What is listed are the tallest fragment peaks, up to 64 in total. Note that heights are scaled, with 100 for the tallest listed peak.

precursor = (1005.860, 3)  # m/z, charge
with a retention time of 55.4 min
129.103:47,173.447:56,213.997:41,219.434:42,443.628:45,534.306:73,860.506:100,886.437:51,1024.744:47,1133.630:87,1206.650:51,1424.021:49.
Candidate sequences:
#1 KTSFQAMPFPVFMQELMAAGGLVPYVR | 0.60
#2 something else | 0.40
Annotated peaks: 534.306: y4, 860.506: y8, 1133.630: y11

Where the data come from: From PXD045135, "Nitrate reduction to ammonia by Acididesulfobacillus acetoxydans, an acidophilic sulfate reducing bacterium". Sample species: Acididesulfobacillus acetoxydans. Conditions of this sample: strain: DSM 29876; material: cells; medium: anoxic basal medium with glycerol and yeast extract; time: mid-exponential phase; treatment: sulfate as electron acceptor (20 mM sulfate). enzyme=trypsin. The measurements used Orbitrap Exploris 480 as the mass spectrometer and HCD for fragmentation.